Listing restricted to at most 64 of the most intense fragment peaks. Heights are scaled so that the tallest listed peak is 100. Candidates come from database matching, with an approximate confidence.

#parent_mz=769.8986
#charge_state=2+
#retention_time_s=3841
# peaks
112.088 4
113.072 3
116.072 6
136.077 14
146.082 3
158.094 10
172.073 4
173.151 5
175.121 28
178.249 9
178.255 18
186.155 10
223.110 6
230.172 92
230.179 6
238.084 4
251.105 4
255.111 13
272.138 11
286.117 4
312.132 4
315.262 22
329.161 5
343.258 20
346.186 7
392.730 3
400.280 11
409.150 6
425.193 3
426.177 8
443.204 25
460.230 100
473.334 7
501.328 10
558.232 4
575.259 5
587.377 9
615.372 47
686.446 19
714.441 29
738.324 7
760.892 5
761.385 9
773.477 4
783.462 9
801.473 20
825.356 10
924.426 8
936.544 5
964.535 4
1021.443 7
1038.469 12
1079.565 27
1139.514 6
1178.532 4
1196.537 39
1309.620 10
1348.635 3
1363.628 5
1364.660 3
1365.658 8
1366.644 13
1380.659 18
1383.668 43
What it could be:
#1 [+229.1629]-LGTNVSYDNGNR [99%]
Molecular formula: C61[13C]4H104N19[15N]O23 | Calculated monoisotopic mass: 1537.7688 Da | Precursor mass error: +9.0 ppm | Explained intensity: 77% | Bond coverage: 10 of 11 | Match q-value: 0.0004 | Species: Desulfitobacterium hafniense | Measured neutral mass: 1537.783 Da
Labelled peaks:
112.088 imm(R-NH3)
136.077 imm(Y)
158.094 y_1-NH3
172.073 internal NG
175.121 y_1
223.110 internal SY-CO
230.172 cleaved tag
251.105 internal SY
272.138 y_2-NH3
286.117 internal NGN
315.262 a_1
329.161 y_3-NH3
343.258 b_1
346.186 y_3
400.280 b_2
443.204 y_4-NH3
460.230 y_4
473.334 a_3
501.328 b_3
558.232 y_5-NH3
575.259 y_5
587.377 a_4
615.372 b_4
686.446 a_5
714.441 b_5
738.324 y_6
760.892 parent-H2O++
761.385 parent-NH3++
773.477 a_6
783.462 b_6-H2O
801.473 b_6
825.356 y_7
924.426 y_8
936.544 a_7
964.535 b_7
1021.443 y_9-NH3
1038.469 y_9
1079.565 b_8
1139.514 y_10
1178.532 y_11-H2O
1196.537 y_11

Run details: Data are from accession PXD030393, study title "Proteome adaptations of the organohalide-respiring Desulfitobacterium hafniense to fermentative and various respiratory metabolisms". Sample origin: Desulfitobacterium hafniense DCB-2. The sample: strain: DCB-2; material: cells; extract: OFF-Gel peptide fraction; fraction: 06. Protein digestion was performed with trypsin. MS instrument: Orbitrap Fusion Lumos | fragmentation: HCD.